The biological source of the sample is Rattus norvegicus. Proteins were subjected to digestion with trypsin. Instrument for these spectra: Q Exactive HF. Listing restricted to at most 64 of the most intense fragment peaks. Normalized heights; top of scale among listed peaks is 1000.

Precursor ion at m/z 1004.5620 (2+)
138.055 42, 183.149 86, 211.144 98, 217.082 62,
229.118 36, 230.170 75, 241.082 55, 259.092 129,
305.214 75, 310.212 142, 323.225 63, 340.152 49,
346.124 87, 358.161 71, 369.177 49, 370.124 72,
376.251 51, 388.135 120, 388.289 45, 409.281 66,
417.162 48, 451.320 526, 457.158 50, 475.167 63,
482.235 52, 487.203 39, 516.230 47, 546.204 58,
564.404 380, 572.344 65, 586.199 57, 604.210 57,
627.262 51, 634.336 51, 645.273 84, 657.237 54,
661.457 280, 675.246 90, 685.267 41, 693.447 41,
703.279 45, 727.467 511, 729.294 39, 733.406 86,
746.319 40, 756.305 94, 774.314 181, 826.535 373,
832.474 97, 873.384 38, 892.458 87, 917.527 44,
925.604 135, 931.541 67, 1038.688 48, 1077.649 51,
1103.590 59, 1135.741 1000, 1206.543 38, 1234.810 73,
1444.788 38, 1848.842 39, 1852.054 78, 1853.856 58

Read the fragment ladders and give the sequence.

The precursor appears at m/z 1004.5620 with charge 2+; its neutral mass is 2007.109 Da.

y series (read from the C-terminus; start 19.018, water plus a proton):
y1 451.320: +432.302 = K(+304.21)
y2 564.404: +113.084 = L/I
y3 727.467: +163.063 = Y
y4 826.535: +99.068 = V
y5 925.604: +99.069 = V
y6 1038.688: +113.084 = L/I
y7 1135.741: +97.053 = P
y8 1234.810: +99.069 = V
Subtract the last y ion from the whole peptide (MH+): 773.31 = a stretch of undetermined residues

b series, N-terminal residue first, counted from a proton (1.007):
b? 516.230: +515.223 = a stretch of undetermined residues
b? 645.273: +129.043 = E
b? 774.314: +129.041 = E
b? 873.384: +99.070 = V

Combined: {515.223}EEVPLVVYLK[TMTpro]. These steps give only the mass of each gap. L stands for leucine or isoleucine, which have the same mass.

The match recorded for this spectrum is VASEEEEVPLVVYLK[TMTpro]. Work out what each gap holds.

VASEE weighs 515.223, for the gap of 515.223.
The peptide's calculated mass is 2007.110 Da.

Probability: 99%
Assigned peaks: 183.149: int PL-CO, 211.144: int PL, 217.082: int SE, 229.118: int EV, 241.082: int EE-H2O, 259.092: int EE, 305.214: intact tag, 310.212: int VPL, 340.152: int EEV-H2O, 346.124: int SEE, 358.161: int EEV, 369.177: b4-H2O, 370.124: int EEE-H2O, 388.135: int EEE, 409.281: int VPLV, 417.162: int ASEE, 451.320: y1, 475.167: int SEEE, 487.203: int EEEV, 516.230: b5, 564.404: y2, 572.344: int PLVVY, 627.262: b6-H2O, 645.273: b6, 727.467: y3, 746.319: a7, 756.305: b7-H2O, 774.314: b7, 826.535: y4, 873.384: b8, 925.604: y5, 1038.688: y6, 1135.741: y7, 1234.810: y8